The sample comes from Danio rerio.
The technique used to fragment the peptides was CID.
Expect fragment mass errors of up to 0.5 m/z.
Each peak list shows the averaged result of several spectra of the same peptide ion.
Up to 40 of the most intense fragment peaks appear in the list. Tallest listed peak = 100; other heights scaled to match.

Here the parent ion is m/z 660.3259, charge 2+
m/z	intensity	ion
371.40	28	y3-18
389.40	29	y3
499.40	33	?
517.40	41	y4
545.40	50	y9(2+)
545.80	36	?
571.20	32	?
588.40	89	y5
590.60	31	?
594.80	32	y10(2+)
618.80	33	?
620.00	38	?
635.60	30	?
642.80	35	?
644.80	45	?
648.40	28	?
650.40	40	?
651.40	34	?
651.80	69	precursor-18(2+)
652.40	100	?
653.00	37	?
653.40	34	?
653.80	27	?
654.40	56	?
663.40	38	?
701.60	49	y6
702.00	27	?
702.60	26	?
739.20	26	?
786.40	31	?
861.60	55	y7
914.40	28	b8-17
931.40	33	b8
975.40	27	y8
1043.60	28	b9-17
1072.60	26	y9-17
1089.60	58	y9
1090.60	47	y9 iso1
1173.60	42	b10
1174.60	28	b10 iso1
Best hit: MVNNC(+57.02)LAQELK - confident, 99%
Monoisotopic mass: 1318.6373 Da
Share of listed intensity explained: 48%
Cleavages seen: 9 of 10
Residues whose order the peaks leave open: E9-L10